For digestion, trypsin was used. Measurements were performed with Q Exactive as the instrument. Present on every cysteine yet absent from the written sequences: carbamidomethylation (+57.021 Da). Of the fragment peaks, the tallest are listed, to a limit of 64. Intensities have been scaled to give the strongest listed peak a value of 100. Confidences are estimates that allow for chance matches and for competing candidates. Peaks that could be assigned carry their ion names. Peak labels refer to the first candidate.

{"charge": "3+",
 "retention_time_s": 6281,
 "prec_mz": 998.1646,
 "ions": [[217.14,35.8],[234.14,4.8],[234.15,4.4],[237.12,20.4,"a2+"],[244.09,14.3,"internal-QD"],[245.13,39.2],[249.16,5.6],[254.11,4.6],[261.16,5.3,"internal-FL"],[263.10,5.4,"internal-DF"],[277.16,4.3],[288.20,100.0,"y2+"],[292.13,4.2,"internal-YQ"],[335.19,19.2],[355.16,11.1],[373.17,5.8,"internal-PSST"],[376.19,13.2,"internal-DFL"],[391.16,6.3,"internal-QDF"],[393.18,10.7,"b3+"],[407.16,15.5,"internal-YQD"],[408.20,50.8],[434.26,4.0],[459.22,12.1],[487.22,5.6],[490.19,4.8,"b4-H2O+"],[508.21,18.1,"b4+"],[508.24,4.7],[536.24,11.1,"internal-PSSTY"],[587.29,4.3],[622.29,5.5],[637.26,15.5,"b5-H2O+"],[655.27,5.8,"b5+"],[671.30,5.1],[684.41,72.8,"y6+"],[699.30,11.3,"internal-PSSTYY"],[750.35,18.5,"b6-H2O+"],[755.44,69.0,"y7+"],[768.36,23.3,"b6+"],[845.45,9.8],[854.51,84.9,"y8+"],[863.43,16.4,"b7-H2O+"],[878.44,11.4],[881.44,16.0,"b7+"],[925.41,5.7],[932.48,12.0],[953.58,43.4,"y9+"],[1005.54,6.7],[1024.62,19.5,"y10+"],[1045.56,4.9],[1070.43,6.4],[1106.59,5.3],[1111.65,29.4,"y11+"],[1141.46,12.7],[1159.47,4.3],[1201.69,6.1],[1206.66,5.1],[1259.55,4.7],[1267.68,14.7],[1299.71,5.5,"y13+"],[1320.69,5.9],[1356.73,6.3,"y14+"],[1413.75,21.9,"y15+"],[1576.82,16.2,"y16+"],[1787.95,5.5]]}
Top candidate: TYQDFLIPSSTYYGGGMSAVVAPIADIR
Certainty: 0.99
Molecular formula: C136H206N32O42S
Calculated monoisotopic mass: 2991.4688 Da
Mass error: +1.1 ppm
Intensity explained: 68%
Observed mass: 2991.472 Da
Order taken from the database: T1-Q3, P8-Y12, G16-M17, P23-D26, I27-R28
Another precursor seems to contribute: MIYLPVNRPISAGFLDVTAQMQLVTSK, charge 3, m/z 998.21; its peaks: y2+ 234.15, b2+ 245.13, y3+ 335.19, b3+ 408.20, y4+ 434.26, y9+ 1005.54, y10+ 1106.59, y12+ 1320.69, b16+ 1787.95